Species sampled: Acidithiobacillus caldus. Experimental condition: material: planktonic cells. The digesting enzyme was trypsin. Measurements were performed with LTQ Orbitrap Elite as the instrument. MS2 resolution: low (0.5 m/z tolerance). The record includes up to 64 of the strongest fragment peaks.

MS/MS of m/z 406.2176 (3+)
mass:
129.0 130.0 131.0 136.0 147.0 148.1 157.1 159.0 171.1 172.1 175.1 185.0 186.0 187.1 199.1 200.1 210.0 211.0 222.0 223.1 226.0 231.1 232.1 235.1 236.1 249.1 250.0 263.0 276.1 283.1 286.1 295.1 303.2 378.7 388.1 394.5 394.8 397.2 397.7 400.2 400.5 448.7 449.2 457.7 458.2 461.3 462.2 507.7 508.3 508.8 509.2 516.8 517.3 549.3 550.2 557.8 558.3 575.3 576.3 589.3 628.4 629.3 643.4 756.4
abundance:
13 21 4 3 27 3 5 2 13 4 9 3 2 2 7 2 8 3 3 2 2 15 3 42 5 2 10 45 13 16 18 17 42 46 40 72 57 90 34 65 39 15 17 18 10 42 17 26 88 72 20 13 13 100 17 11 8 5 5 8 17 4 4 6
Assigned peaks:
175.1: y1
303.2: y3
461.3: y5
231.1: y5(2+)
589.3: y6
295.1: y6(2+)
517.3: y10(2+)
185.0: b2
171.1: b3(2+)
628.4: b6
756.4: b7
378.7: b7(2+)
457.7: b9(2+)
643.4: y7-NH3
448.7: b9-H2O(2+)
286.1: y3-NH3 or y6-H2O(2+)
400.2: prec-H2O(3+)
462.2: y5+i
629.3: b6+i
Peptide candidates:
#1 AIRESAQSAGAR, probability 0.99
PTMs: none | Elemental formula: C48H85N19O18 | Calculated mass: 1215.6320 Da | Error: -0.8 ppm | Explained intensity: 28% | Cleavages seen: 6 of 11 | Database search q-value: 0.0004 | Neutral mass: 1215.631 Da | Stretches of unproven order: A1-I2, E4-A6, S8-A9, G10-A11